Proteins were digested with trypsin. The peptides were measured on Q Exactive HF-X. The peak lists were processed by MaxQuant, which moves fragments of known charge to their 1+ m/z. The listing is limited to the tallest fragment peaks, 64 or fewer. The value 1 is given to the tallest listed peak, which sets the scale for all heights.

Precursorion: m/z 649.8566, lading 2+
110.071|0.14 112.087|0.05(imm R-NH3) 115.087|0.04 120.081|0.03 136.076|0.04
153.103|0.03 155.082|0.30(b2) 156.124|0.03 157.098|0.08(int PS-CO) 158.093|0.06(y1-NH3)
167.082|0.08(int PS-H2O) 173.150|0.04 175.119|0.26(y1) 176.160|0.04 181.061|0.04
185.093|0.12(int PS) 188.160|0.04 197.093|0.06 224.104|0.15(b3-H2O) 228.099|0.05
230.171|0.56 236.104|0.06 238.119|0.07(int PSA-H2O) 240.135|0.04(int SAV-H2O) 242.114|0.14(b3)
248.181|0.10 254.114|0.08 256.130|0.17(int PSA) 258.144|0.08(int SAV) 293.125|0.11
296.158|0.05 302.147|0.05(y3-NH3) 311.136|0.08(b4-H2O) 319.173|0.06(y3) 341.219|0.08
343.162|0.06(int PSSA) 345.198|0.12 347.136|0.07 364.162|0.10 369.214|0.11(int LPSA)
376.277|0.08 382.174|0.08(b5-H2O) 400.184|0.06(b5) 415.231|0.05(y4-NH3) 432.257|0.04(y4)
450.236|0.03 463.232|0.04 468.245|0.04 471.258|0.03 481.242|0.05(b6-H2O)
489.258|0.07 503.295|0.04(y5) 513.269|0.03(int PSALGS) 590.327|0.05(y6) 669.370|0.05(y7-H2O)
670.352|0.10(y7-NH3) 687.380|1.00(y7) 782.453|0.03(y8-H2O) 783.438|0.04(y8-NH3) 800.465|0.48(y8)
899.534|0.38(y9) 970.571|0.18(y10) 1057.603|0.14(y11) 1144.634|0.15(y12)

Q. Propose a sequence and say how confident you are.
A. GPSSAVLPSALGSR
Certainty: near certain, 99%